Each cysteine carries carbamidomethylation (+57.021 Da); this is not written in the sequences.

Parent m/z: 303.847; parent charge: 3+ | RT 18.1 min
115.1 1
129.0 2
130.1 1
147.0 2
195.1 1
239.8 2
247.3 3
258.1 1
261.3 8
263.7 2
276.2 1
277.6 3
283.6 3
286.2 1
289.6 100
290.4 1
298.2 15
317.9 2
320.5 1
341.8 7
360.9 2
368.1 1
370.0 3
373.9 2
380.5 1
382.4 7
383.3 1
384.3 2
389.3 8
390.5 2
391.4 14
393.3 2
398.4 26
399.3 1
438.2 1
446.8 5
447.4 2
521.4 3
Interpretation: [Carbamyl]-AIRHLEK, probability 0.90
Formula: C39H68N14O11
Backbone bonds with an ion: 5 of 6
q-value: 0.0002
Source protein: Uridylate kinase (pyrH, O31749)
Residues: 119-125
Assignments: y6++ = 398.4, p-H2O+++ = 298.2, b4++ = 261.3, b6++ = 382.4, y5++ = 341.8, b4 = 521.4, y4++ = 263.7, b3 = 384.3

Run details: Sampled organism(s): Bacillus subtilis subsp. subtilis str. 168. Recorded for this sample: strain: 168 trp+; material: cells; extract: Lys-C digest; method: LTQ Orbitrap Elite, CID. The experiment used CID for fragmentation. Low-resolution MS/MS; allow 0.5 m/z on fragment masses.